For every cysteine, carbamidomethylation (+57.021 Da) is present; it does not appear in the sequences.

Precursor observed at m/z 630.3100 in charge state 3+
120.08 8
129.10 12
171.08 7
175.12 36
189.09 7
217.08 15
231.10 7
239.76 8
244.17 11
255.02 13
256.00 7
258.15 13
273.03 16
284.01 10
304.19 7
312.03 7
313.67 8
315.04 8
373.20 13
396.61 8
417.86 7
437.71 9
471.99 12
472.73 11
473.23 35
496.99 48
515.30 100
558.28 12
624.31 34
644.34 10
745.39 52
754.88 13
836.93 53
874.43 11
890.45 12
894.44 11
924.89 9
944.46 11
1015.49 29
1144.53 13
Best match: TDFQRPAGAAETEPKDR - 99%
Modifications: none
Chemical formula: C79H125N25O29
Calculated mass: 1887.9075 Da
Matched intensity: 72%
Backbone bonds with an ion: 8 of 16
Protein match: Leukocyte immunoglobulin-like receptor subfamily B member 3 (LILRB3, O75022)
Protein's organism: Homo sapiens
Residues whose order the peaks leave open: F3-A9, P14-D16
Assigned peaks: y1 (175.12); y4 (515.30); y4++ (258.15); y5 (644.34); y6 (745.39); y6++ (373.20); y7 (874.43); y7++ (437.71); y8++ (473.23); y15++ (836.93); y15+++ (558.28); y16++ (894.44); b2 (217.08); b9 (944.46); b9++ (472.73); b10 (1015.49); b11 (1144.53); y5-H2O++ (313.67); y14-NH3++ (754.88); a2 (189.09); precursor-H2O+++ (624.31); int ET (231.10); imm. F (120.08)

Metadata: Species: Homo sapiens. Protease used: trypsin. Acquired with HCD fragmentation.